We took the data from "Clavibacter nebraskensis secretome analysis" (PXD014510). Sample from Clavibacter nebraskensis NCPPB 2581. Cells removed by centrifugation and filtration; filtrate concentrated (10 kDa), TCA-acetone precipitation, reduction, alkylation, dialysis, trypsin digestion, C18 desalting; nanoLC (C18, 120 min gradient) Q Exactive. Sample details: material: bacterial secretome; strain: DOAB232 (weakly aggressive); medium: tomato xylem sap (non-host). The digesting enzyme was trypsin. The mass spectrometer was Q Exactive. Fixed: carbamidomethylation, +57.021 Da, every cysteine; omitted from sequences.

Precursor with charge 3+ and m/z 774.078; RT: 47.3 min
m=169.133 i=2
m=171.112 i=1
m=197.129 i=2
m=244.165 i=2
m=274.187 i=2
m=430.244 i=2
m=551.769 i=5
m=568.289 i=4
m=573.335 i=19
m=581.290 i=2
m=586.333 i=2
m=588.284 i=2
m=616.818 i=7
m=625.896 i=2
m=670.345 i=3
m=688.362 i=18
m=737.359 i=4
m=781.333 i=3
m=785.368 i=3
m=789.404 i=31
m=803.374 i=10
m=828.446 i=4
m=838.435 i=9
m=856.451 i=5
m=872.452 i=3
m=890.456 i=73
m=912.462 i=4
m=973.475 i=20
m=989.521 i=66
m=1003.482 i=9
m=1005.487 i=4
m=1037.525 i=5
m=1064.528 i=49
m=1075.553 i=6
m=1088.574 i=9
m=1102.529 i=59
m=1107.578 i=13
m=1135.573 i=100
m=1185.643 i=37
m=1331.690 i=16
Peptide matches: {"GLLDDRPAPEAPVVTTDGIEVR": 0.99}
Elemental formula: C100H166N28O35; Share of listed intensity explained: 76%; Backbone bonds with an ion: 12 of 21; Protein match: PgiA protein (pgiA, A0AAI8ZIK9); Protein positions: 365-386; Protein's organism: Clavibacter nebraskensis; Observed mass: 2319.212 Da; Order not shown by the fragments: G1-L2, L3-R6, P7-A8, P9-E10, G18-E20, V21-R22
Ions assigned:
- y2, 274.187
- y5, 573.335
- y6, 688.362
- y7, 789.404
- y8, 890.456
- y9, 989.521
- y10, 1088.574
- y11, 1185.643
- y20^2, 1075.553
- b2, 171.112
- b6, 670.345
- b8, 838.435
- b10, 1064.528
- b11, 1135.573
- b11^2, 568.289
- b12^2, 616.818
- b13, 1331.690
- y8-H2O, 872.452
- a11, 1107.578
- internal-PV-CO, 169.133
- internal-PV, 197.129